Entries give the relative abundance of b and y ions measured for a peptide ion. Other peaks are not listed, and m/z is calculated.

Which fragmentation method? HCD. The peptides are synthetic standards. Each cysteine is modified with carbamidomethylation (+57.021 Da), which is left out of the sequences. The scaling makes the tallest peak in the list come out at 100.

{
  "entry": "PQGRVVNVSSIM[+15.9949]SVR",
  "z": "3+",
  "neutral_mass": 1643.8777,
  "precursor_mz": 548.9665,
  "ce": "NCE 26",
  "masses": [795.403,376.214,710.390,774.420,425.748,708.371,469.264,508.255,751.421,226.119,319.193,621.339,175.119,311.173,354.689,361.219,398.205,512.780,538.310,850.489,894.471,937.521],
  "heights": [100.0,76.9,76.9,76.9,69.2,69.2,46.1,38.5,38.5,23.1,23.1,23.1,15.4,15.4,15.4,15.4,15.4,15.4,15.4,15.4,15.4,7.7],
  "label": ["y7","b7 2+","y13 2+","y14 2+","b8 2+","y6","b9 2+","y4","b7","b2","b6 2+","y5","y1","y5 2+","y6 2+","y3","y7 2+","b10 2+","b5","b8","y8","b9"]
}

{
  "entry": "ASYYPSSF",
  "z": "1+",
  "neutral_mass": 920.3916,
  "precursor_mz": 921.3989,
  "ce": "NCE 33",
  "masses": [437.203,253.118,322.140,340.150,600.266,166.086,159.076,485.203,582.256],
  "heights": [100.0,26.0,22.0,16.0,16.0,9.0,2.0,2.0,2.0],
  "label": ["y4","y2","b3","y3","y5","y1","b2","b4","b5"]
}

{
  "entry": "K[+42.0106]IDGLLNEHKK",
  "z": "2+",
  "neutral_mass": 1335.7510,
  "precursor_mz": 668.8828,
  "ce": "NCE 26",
  "masses": [1053.569,938.542,284.197,399.224,768.436,541.309,655.352,456.245,147.113,595.830,275.208,527.288,1166.653,412.267,1190.653,925.499,569.329,881.520,1062.558],
  "heights": [100.0,42.0,30.0,28.0,24.0,16.0,15.0,13.0,12.0,11.0,10.0,10.0,10.0,9.0,9.0,8.0,5.0,4.0,3.0],
  "label": ["y9","y8","b2","b3","y6","y4","y5","b4","y1","b10 2+","y2","y9 2+","y10","y3","b10","b8","b5","y7","b9"]
}

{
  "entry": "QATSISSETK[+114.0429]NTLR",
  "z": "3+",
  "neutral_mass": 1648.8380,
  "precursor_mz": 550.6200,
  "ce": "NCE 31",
  "masses": [503.294,575.297,846.479,745.432,423.743,1149.586,175.119,389.251,531.781,631.839,1062.554,675.355,975.522,200.103,373.219,288.203,725.878,488.265,501.267,631.305,301.151,761.397],
  "heights": [100.0,83.0,53.0,46.0,42.0,31.0,29.0,28.0,26.0,26.0,21.0,19.0,19.0,18.0,16.0,15.0,12.0,9.0,6.0,5.0,4.0,4.0],
  "label": ["y4","y9 2+","y6","y5","y6 2+","y9","y1","y3","y8 2+","y10 2+","y8","y11 2+","y7","b2","y5 2+","y2","y12 2+","y7 2+","b5","b11 2+","b3","y13 2+"]
}

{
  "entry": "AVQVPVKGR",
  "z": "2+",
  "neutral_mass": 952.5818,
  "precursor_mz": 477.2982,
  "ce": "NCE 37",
  "masses": [556.357,299.171,783.484,655.425,171.113,175.119,278.682,360.235,459.304,232.140,328.216,398.240],
  "heights": [100.0,28.0,22.0,21.0,15.0,11.0,11.0,5.0,4.0,3.0,1.0,1.0],
  "label": ["y5","b3","y7","y6","b2","y1","y5 2+","y3","y4","y2","y6 2+","b4"]
}

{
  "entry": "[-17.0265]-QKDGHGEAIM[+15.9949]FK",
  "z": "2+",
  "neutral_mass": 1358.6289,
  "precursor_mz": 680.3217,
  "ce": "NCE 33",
  "masses": [294.181,549.242,147.113,811.402,919.427,441.217,806.343,735.306,474.734,625.338,1066.462,355.161,503.245,606.263,240.134,560.758,412.183,948.461,533.735,554.301,754.380,1213.531,460.217,607.269,1005.482,403.675,1120.509],
  "heights": [100.0,81.0,71.0,52.0,42.0,40.0,40.0,30.0,22.0,20.0,20.0,17.0,17.0,16.0,13.0,13.0,11.0,9.0,8.0,8.0,8.0,7.0,6.0,6.0,6.0,5.0,2.0],
  "label": ["y2","b5","y1","y7","b9","y3","b8","b7","y8 2+","y5","b10","b3","y9 2+","b6","b2","y10 2+","b4","y8","b10 2+","y4","y6","b11","b9 2+","b11 2+","y9","b8 2+","y10"]
}

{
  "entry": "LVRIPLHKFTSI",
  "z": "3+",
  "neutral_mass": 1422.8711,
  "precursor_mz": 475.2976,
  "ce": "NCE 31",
  "masses": [479.321,646.896,132.102,655.901,290.202,692.482,482.345,552.856,219.134,603.380,110.071,829.541,732.404,595.345,366.706,415.274,369.261,606.367,241.676,346.745,213.160,471.774,579.398,957.636,320.182],
  "heights": [100.0,95.0,94.0,89.0,76.0,74.0,72.0,72.0,54.0,54.0,51.0,51.0,42.0,39.0,34.0,30.0,26.0,20.0,12.0,10.0,9.0,7.0,6.0,6.0,4.0],
  "label": ["b8 2+","b11 2+","y1","y11 2+","b5 2+","b6","b4","b9 2+","y2","b10 2+","immonium H","b7","y6","y5","y6 2+","b7 2+","b3","y10 2+","b4 2+","b6 2+","b2","y8 2+","b5","b8","y3"]
}

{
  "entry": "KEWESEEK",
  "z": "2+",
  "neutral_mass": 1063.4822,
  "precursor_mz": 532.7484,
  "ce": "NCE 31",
  "masses": [807.352,936.395,147.113,258.145,276.155,789.341,918.384,492.230,621.273,444.224,660.299,405.198],
  "heights": [100.0,93.0,52.7,37.5,34.7,30.5,30.5,27.8,20.8,6.9,6.9,5.6],
  "label": ["y6","y7","y1","b2","y2","b6","b7","y4","y5","b3","b5","y3"]
}

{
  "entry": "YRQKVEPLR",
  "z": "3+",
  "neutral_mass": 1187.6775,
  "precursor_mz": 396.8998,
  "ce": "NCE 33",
  "masses": [385.256,514.298,175.119,576.325,338.200,613.367,320.172,448.230,193.132,288.203,402.722,288.666,513.314,675.394,804.436,451.248],
  "heights": [100.0,43.0,42.0,38.0,20.0,17.0,16.0,16.0,10.0,10.0,6.0,4.0,3.0,3.0,3.0,1.0],
  "label": ["y3","y4","y1","b4","b5 2+","y5","b2","b3","y3 2+","y2","b6 2+","b4 2+","y8 2+","b5","b6","b7 2+"]
}

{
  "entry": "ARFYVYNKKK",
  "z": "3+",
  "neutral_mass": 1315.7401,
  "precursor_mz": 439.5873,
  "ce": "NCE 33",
  "masses": [538.277,637.346,375.214,680.409,517.346,275.208,228.146,147.113,403.303,800.409,914.452,340.708,1042.547,779.477,585.825,319.176,390.242],
  "heights": [100.0,48.0,28.0,27.0,20.0,16.0,13.0,10.0,9.0,7.0,5.0,4.0,4.0,3.0,2.0,1.0,1.0],
  "label": ["b4","b5","b3","y5","y4","y2","b2","y1","y3","b6","b7","y5 2+","b8","y6","b9 2+","b5 2+","y6 2+"]
}

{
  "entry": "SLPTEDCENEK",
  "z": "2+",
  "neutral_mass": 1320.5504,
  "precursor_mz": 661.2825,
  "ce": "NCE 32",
  "masses": [561.224,1024.389,1121.442,923.341,794.299,679.272,201.123,147.113,390.198,276.155,519.241,512.698],
  "heights": [100.0,28.0,25.0,24.0,13.0,10.0,8.0,5.0,5.0,2.0,2.0,1.0],
  "label": ["y9 2+","y8","y9","y7","y6","y5","b2","y1","y3","y2","y4","y8 2+"]
}

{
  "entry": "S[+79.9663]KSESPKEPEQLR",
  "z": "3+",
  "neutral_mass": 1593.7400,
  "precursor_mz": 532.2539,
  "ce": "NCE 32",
  "masses": [642.357,650.331,321.682,771.400,498.777,542.293,416.262,545.304,606.815,175.119,899.495,288.203,996.547,450.251,714.378],
  "heights": [100.0,42.0,39.0,23.0,17.0,12.0,10.0,9.0,7.0,6.0,5.0,4.0,4.0,2.0,1.0],
  "label": ["y5","y11 2+","y5 2+","y6","y8 2+","y9 2+","y3","y4","y10 2+","y1","y7","y2","y8","y7 2+","y12 2+"]
}

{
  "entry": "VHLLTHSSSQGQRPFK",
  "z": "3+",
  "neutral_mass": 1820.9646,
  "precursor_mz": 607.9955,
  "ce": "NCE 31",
  "masses": [793.426,237.135,736.884,350.219,680.342,629.818,732.415,1121.570,1034.538,947.506,351.208,561.289,147.113,391.234,860.474,547.335,394.724,463.303,474.257,517.773,564.350,675.394,861.955,1258.629,716.376,1359.676,294.181],
  "heights": [100.0,99.0,50.0,31.0,30.0,27.0,22.0,21.0,18.0,12.0,9.0,9.0,8.0,8.0,8.0,6.0,4.0,3.0,3.0,3.0,3.0,3.0,3.0,3.0,2.0,2.0,1.0],
  "label": ["y14 2+","b2","y13 2+","b3","y12 2+","y11 2+","y6","y10","y9","y8","b6 2+","y10 2+","y1","y3","y7","y4","b7 2+","b4","y8 2+","y9 2+","b5","y5","y15 2+","y11","b13 2+","y12","y2"]
}